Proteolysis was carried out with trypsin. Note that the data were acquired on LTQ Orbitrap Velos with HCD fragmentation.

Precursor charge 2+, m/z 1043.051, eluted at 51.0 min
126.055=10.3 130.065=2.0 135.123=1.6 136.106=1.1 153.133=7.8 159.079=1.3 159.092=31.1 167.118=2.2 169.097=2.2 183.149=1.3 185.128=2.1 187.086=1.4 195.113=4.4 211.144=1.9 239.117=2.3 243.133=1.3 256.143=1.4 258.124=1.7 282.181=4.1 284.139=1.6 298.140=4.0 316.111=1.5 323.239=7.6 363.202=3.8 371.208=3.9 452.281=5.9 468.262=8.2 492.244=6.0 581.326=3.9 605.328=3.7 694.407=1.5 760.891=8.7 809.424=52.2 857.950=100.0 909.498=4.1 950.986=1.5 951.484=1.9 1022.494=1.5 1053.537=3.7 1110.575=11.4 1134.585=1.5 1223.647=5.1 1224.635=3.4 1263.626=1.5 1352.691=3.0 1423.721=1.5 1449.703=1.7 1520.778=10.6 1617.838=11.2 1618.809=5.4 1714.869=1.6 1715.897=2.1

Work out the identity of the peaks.
* 153.133 = y(1) +K(+6)
* 323.239 = y(3) +GI
* 452.281 = y(4) +E
* 581.326 = y(5) +E
* 694.407 = y(6) +L
* 909.498 = y(9) +GSA
* 1053.537 = y(11) +GS
* 1110.575 = y(12) +G
* 1223.647 = y(13) +L
* 1352.691 = y(14) +E
* 1423.721 = y(15) +A
* 1520.778 = y(16) +P
* 760.891 = y(16) 2+
* 1617.838 = y(17) +P
* 809.424 = y(17) 2+
* 1714.869 = y(18) +P
* 857.950 = y(18) 2+
* 950.986 = y(19) 2+ +W
* 185.128 = b(2) +IA
* 371.208 = b(3) +W
* 468.262 = b(4) +P
* 135.123 = y(1)-H2O
* 136.106 = y(1)-NH3
* 167.118 = b(2)-H2O
* 169.097 = int(PA)
* 195.113 = int(PP)
* 243.133 = int(EL)
* 256.143 = int(WP-CO)
* 258.124 = int(AW)
* 284.139 = int(WP)
* 298.140 = int(PAE)
* 363.202 = int(PPPA)
* 492.244 = int(PPPAE)
* 605.328 = int(PPPAEL)
* 159.092 = Imm-W
* 951.484 = y(19) 2+ M+1

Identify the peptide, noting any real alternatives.
IAWPPPAELGGSGSALEEGIK(+6), 99%

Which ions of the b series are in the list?
b2, b3 and b4.

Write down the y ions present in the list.
y1, y3, y4, y5, y6, y9, y11, y12, y13, y14, y15, y16, y17, y18 and y19.

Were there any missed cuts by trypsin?
Count: 0.